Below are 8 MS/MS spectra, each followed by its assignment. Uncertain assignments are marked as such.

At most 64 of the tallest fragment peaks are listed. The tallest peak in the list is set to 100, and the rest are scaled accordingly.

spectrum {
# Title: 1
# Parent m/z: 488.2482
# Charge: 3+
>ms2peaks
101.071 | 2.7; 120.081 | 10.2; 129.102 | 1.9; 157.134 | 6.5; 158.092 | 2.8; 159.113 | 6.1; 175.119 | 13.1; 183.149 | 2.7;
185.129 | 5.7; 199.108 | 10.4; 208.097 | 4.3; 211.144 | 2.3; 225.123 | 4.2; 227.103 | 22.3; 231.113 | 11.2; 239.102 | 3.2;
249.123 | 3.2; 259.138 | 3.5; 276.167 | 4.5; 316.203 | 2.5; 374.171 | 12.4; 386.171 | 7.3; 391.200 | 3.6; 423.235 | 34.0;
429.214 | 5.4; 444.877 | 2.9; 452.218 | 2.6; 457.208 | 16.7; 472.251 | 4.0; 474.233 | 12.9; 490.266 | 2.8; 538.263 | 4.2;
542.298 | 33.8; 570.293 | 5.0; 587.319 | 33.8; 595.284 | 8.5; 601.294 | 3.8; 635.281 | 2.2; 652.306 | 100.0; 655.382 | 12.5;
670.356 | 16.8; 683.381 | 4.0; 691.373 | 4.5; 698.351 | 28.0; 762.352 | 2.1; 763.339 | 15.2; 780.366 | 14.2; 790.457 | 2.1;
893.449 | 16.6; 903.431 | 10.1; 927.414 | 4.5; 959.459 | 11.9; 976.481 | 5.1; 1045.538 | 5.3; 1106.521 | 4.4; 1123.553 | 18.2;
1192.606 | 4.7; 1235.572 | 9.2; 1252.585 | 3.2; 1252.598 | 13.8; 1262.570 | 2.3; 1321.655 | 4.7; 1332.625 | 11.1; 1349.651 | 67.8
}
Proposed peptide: SIIC(+57.02)PKC(+57.02)EGRGGK picked at isotope +1, very low; else RLSDQQETSRSR, very low
Assignments (best match): 763.339 y7, 474.233 b4, 601.294 b10(2+), 129.102 y1-H2O

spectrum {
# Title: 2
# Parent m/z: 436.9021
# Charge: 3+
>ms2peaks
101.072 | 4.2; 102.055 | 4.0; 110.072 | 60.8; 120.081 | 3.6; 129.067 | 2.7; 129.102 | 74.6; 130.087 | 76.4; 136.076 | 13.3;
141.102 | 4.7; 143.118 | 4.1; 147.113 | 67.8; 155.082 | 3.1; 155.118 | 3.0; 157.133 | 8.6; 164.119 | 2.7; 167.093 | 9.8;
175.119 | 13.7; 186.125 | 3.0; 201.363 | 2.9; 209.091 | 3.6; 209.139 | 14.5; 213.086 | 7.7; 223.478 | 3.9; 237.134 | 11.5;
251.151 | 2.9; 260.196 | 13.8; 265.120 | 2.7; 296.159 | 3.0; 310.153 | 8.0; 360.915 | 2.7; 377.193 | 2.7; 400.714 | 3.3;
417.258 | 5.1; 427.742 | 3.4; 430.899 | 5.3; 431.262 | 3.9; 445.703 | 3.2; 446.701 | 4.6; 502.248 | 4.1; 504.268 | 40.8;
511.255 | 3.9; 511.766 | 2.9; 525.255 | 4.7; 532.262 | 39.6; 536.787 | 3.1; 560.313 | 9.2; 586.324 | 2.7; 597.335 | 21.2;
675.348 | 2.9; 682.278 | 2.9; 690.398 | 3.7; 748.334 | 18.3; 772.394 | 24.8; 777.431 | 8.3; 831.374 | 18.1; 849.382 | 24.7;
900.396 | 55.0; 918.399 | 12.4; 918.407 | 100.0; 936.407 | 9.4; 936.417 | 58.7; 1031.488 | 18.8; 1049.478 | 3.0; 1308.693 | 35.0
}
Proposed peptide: HVTH(+57.02)SETSLIK, low
Assignments: 147.113 y1, 260.196 y2, 690.398 y6, 777.431 y7, 536.787 y9(2+), 586.324 y10(2+), 237.134 b2, 532.262 b4, 310.153 b5(2+), 748.334 b6, 849.382 b7, 936.417 b8, 525.255 b9(2+), 129.102 y1-H2O, 130.087 y1-NH3, 831.374 b7-H2O, 918.407 b8-H2O, 1031.488 b9-H2O, 209.139 a2, 504.268 a4, 430.899 p-H2O(3+), 1308.693 p, 102.055 Imm-E, 110.072 Imm-H

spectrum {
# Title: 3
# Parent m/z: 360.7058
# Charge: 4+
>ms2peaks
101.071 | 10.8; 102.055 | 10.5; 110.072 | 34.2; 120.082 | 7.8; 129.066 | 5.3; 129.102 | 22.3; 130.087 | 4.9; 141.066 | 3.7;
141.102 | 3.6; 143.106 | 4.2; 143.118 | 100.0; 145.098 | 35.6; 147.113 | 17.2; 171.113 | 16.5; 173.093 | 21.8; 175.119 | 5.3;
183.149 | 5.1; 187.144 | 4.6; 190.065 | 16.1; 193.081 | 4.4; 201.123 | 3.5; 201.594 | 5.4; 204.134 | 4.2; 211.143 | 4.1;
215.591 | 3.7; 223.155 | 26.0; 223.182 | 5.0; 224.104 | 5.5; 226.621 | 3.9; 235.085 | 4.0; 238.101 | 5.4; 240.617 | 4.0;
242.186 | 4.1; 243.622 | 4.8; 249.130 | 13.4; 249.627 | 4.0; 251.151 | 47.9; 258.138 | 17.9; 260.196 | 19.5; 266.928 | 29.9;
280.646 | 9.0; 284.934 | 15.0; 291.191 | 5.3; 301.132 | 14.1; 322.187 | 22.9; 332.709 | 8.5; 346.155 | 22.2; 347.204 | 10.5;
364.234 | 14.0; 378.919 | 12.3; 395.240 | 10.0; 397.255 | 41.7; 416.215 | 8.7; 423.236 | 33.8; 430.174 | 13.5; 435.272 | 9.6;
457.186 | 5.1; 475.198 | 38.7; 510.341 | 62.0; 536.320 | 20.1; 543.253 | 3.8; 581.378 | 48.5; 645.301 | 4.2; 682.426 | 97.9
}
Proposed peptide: (+57.02)-C(+57.02)KELGITALHIK, low; else C(+57.02)K(+57.02)ELGITALHIK, very low
Assignments (best match): 147.113 y1, 260.196 y2, 397.255 y3, 510.341 y4, 581.378 y5, 291.191 y5(2+), 682.426 y6, 346.155 b2, 475.198 b3, 238.101 b3(2+), 645.301 b5, 129.102 y1-H2O, 130.087 y1-NH3, 242.186 y2-H2O, 332.709 y6-H2O(2+), 457.186 b3-H2O, 190.065 a1, 322.187 internal ALH, 364.234 internal LHI, 423.236 internal TALH, 435.272 internal ALHI, 102.055 Imm-E, 110.072 Imm-H

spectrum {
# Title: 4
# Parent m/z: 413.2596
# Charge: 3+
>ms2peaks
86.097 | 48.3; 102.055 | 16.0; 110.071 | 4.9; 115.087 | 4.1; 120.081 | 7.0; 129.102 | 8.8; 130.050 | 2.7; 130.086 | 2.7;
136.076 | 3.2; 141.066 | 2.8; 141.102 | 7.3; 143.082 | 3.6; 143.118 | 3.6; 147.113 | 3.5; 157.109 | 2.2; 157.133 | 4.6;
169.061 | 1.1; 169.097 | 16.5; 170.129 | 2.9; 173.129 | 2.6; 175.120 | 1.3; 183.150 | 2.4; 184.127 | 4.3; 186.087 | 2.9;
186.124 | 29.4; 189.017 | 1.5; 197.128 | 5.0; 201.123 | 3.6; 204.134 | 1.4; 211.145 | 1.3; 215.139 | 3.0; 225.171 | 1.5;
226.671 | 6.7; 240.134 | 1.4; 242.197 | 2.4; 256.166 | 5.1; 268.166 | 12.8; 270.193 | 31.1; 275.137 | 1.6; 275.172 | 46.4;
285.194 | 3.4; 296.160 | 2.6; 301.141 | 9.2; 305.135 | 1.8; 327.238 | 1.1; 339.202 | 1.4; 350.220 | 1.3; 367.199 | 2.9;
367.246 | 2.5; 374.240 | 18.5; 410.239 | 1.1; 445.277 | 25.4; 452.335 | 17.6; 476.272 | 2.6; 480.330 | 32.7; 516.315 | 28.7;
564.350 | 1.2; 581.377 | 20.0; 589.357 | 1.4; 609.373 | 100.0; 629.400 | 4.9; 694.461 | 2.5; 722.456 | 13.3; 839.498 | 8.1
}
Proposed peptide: RLPIEIAAVK(+57.02)A, medium
Assignments: 275.172 y2, 374.240 y3, 445.277 y4, 516.315 y5, 629.400 y6, 270.193 b2, 367.246 b3, 184.127 b3(2+), 480.330 b4, 609.373 b5, 722.456 b6, 350.220 b3-NH3, 175.120 b3-H2O(2+), 242.197 a2, 452.335 a4, 581.377 a5, 694.461 a6, 115.087 internal AA-CO, 143.082 internal AA, 183.150 internal LP-CO, 211.145 internal LP, 256.166 internal IAA, 285.194 internal VK(+57.02), 86.097 Imm-L/I, 102.055 Imm-E

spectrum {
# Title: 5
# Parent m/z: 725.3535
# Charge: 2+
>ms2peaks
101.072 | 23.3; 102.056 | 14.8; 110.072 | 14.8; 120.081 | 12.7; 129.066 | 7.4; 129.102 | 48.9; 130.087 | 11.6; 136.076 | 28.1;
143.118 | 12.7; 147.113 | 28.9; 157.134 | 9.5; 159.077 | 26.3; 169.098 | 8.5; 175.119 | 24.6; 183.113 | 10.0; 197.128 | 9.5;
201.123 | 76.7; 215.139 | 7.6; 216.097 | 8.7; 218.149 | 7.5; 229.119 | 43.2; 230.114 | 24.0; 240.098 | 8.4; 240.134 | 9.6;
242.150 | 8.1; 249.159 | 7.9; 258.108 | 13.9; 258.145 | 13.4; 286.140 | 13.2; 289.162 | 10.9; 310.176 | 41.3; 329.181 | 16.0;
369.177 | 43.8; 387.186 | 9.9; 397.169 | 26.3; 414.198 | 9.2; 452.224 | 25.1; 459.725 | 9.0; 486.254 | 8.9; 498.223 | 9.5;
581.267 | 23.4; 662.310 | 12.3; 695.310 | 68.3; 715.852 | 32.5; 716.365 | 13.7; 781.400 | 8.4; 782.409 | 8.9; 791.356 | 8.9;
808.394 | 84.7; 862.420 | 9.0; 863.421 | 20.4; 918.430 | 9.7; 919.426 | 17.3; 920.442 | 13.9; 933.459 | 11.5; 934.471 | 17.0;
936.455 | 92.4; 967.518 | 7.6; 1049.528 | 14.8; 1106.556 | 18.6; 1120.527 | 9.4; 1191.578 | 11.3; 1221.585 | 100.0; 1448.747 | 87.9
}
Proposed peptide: VEN(+0.98)GIQLNEYNR, high
PTMs: deamidation on N3
Formula: C61H96N18O23
Matched intensity: 49%
Cleavages seen: 10 of 11
Assignments: 175.119 y1, 289.162 y2, 452.224 y3, 581.267 y4, 695.310 y5, 808.394 y6, 936.455 y7, 1049.528 y8, 1106.556 y9, 1221.585 y10, 229.119 b2, 919.426 y7-NH3, 459.725 y7-H2O(2+), 201.123 a2, 242.150 internal IQ, 286.140 internal N(+0.98)GI, 414.198 internal N(+0.98)GIQ, 101.072 Imm-Q, 102.056 Imm-E, 136.076 Imm-Y

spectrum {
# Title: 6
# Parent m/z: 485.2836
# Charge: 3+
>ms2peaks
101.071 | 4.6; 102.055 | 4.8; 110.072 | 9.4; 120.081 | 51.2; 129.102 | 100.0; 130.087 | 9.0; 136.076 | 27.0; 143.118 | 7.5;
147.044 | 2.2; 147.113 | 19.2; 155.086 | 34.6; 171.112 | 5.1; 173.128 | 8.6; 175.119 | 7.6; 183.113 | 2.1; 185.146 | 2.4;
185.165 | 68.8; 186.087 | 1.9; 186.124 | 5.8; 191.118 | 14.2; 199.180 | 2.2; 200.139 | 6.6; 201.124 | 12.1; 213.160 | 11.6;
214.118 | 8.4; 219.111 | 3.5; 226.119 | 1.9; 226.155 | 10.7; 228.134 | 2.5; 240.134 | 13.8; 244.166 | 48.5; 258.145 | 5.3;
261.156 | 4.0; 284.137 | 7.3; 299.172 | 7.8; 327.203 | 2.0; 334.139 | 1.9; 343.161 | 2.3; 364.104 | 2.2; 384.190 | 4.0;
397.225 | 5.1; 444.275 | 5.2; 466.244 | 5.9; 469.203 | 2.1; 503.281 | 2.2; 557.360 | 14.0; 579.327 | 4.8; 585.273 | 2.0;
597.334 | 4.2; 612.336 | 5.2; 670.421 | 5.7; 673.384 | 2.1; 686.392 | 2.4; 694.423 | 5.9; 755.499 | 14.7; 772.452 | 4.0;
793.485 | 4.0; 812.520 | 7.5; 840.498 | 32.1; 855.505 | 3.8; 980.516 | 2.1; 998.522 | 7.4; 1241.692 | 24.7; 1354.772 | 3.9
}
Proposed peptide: VIGSEKPWISLPK, high
PTMs: none
Formula: C69H112N16O18
Matched intensity: 52%
Cleavages seen: 6 of 12
Cleavage: one end was not made by the enzyme
Assignments: 147.113 y1, 244.166 y2, 557.360 y5, 840.498 y7, 1241.692 y11, 1354.772 y12, 213.160 b2, 129.102 y1-H2O, 130.087 y1-NH3, 226.155 y2-H2O, 185.165 a2, 240.134 internal IGS-H2O, 258.145 internal IGS, 397.225 internal PWI, 102.055 Imm-E

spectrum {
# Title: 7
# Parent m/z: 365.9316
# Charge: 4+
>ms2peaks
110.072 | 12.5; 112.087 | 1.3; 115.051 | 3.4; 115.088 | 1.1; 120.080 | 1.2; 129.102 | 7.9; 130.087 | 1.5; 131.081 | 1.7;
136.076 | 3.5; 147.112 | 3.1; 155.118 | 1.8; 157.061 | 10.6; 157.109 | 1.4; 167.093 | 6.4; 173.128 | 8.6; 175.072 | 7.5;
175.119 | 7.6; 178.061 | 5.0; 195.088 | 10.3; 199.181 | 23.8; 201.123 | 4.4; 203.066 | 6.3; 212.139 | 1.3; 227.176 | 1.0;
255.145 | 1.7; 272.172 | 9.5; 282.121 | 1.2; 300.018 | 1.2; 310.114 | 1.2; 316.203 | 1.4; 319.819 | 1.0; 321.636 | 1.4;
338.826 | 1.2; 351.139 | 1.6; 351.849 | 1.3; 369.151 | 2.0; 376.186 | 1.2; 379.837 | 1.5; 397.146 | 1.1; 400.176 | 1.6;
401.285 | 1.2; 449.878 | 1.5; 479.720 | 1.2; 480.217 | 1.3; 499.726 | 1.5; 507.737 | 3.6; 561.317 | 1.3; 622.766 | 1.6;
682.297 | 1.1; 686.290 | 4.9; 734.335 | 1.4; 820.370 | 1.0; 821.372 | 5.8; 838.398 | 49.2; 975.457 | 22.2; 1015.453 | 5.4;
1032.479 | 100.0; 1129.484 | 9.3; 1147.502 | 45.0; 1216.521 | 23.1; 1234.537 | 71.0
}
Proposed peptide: LLSDGHSC(+57.02)YRPR, high
PTMs: carbamidomethylation on C8
Formula: C61H97N21O19S
Matched intensity: 85%
Cleavages seen: 9 of 11
Cleavage: one end was not made by the enzyme
Assignments: 175.119 y1, 272.172 y2, 376.186 y5(2+), 838.398 y6, 975.457 y7, 1032.479 y8, 1147.502 y9, 1234.537 y10, 449.878 y11(3+), 227.176 b2, 157.109 y1-H2O, 255.145 y2-NH3, 734.335 y5-NH3, 821.372 y6-NH3, 479.720 y7-NH3(2+), 1015.453 y8-NH3, 507.737 y8-H2O(2+), 1216.521 y10-H2O, 199.181 a2, 167.093 internal GH-CO, 173.128 internal LS-CO, 175.072 internal SD-CO, 195.088 internal GH, 201.123 internal LS, 203.066 internal SD, 282.121 internal GHS, 310.114 internal DGH, 397.146 internal SDGH, 110.072 Imm-H, 112.087 Imm-R-NH3, 136.076 Imm-Y

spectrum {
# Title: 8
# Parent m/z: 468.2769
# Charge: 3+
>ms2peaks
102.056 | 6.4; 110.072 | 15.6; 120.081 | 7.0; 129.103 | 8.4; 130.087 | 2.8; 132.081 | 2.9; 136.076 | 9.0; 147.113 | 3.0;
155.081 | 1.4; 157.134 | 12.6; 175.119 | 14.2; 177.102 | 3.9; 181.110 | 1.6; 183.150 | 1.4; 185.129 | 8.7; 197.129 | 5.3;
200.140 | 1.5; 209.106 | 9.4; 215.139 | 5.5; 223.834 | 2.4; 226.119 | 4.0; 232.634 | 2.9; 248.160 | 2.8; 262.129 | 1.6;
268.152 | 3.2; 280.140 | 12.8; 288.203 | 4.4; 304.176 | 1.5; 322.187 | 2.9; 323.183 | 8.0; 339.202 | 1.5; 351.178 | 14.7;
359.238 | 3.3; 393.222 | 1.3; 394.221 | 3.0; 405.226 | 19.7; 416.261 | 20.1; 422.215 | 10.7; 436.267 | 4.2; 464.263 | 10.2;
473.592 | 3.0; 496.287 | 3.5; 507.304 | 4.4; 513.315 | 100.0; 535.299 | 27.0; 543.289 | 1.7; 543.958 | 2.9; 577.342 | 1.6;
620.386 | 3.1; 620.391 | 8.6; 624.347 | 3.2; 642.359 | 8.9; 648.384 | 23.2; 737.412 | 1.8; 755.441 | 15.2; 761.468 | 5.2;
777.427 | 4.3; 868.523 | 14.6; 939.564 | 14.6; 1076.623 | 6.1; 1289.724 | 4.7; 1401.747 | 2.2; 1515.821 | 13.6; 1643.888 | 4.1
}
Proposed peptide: IAAAHAIIEPGAIR, high
PTMs: none
Formula: C63H107N19O17
Matched intensity: 73%
Cleavages seen: 12 of 13
Cleavage: one end was not made by the enzyme
Assignments: 175.119 y1, 288.203 y2, 359.238 y3, 416.261 y4, 513.315 y5, 642.359 y6, 755.441 y7, 868.523 y8, 939.564 y9, 1076.623 y10, 1289.724 y13, 185.129 b2, 464.263 b5, 232.634 b5(2+), 535.299 b6, 268.152 b6(2+), 648.384 b7, 761.468 b8, 496.287 y5-NH3, 624.347 y6-H2O, 157.134 a2, 436.267 a5, 507.304 a6, 620.386 a7, 155.081 internal PG, 181.110 internal AH-CO, 209.106 internal AH, 226.119 internal PGA, 280.140 internal AAH, 322.187 internal HAI, 339.202 internal PGAI, 351.178 internal AAAH, 393.222 internal AHAI, 102.056 Imm-E, 110.072 Imm-H

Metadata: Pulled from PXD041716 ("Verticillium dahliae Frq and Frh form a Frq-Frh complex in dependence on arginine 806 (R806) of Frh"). organism=Verticillium dahliae JR2. Digestion was done with trypsin. Mass spectrometer used: Q Exactive HF. Fragment peaks have been charge-reduced to 1+ wherever their charge could be determined.